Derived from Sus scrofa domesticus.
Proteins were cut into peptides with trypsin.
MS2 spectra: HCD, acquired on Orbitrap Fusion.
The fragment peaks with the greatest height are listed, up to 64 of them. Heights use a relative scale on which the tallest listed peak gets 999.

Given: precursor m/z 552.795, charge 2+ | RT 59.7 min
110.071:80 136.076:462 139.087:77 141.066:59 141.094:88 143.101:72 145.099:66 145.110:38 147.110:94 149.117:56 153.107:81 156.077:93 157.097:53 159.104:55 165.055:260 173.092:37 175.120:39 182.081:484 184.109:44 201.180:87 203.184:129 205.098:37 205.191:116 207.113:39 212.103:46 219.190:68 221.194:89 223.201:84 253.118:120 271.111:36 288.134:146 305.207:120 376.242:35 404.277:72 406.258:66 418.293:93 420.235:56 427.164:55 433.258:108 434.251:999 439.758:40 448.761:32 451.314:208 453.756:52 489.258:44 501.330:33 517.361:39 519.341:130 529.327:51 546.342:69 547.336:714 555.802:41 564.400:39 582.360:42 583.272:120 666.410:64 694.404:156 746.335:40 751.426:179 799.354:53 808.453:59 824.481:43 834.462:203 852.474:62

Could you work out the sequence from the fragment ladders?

The uncharged mass of the precursor at m/z 552.795 (2+) is 1103.575 Da.

b fragments, read from the N-terminus, starting with one proton (1.007):
b1 434.251: +433.244 = E with the terminal +304.21
b2 547.336: +113.085 = L/I
b3 694.404: +147.068 = F
b4 751.426: +57.022 = G
b5 852.474: +101.048 = T
Step from the final b ion to the whole peptide (MH+ - H2O): 234.10 = tentatively A + Y, or F + S, or H + P, order unknown

Together the steps give (itraq8)-ELFGT<gap 234.10>, with each open stretch written as its mass. L stands for leucine or isoleucine, which have the same mass.

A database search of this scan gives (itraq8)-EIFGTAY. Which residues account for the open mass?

Gap 234.10 -> AY (234.100)
Total: 1103.581 Da calculated, 1103.575 Da from the precursor.

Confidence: 98%
Matched peaks: 434.251 [b1], 547.336 [b2], 182.081 [y1], 136.076 [immonium Y], 834.462 [b5-18], 751.426 [b4], 694.404 [b3], 519.341 [a2], 253.118 [y2], 406.258 [a1], 666.410 [a3], 852.474 [b5], 529.327 [b2-18], 824.481 [a5], 205.098 [internal FG], 173.092 [internal TA]